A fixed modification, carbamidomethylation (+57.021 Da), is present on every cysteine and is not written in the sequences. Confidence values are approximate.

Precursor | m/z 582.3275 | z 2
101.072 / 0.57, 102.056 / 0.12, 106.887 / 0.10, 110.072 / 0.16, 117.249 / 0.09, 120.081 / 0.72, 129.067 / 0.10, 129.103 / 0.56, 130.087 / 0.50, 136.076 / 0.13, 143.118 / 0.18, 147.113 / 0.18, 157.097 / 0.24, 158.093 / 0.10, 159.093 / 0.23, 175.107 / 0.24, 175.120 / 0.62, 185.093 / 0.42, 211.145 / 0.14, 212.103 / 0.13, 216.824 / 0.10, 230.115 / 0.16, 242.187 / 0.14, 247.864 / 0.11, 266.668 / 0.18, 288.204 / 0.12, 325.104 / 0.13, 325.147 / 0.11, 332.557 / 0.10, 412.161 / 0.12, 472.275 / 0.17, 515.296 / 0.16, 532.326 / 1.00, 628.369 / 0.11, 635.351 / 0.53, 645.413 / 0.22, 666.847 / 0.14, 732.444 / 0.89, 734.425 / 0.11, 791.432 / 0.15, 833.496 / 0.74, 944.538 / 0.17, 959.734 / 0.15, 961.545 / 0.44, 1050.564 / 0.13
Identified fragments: 175.120 [y1 +R], 532.326 [y4 +PLF], 645.413 [y5 +L], 732.444 [y6 +S], 833.496 [y7 +T], 961.545 [y8 +Q], 158.093 [y1-NH3], 515.296 [y4-NH3], 472.275 [y8-H2O 2+], 185.093 [b2-H2O], 175.107 [a2], 211.145 [LP internal], 212.103 [TQ-H2O internal], 230.115 [TQ internal], 101.072 [Imm-Q], 120.081 [Imm-F]
Rank 1: TTQTSLPLFR
Confidence in the match: high, 99%
PTMs: none
Calculated monoisotopic mass: 1162.6346 Da
Precursor mass error: +5.0 ppm
Matched intensity: 56%
Bond coverage: 6 of 9
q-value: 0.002
Source protein: Sorting nexin-1 (SNX1, Q13596)
Location: 168-177
Taxon: Homo sapiens
Observed mass: 1162.640 Da
Stretches of unproven order: P7-F9

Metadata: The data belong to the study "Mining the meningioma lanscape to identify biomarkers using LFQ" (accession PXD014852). Organism(s): Homo sapiens. Conditions of this sample: material: brain tumor tissue; clinical group: meningioma. Digest: trypsin. Spectra from Q Exactive, fragmentation method HCD.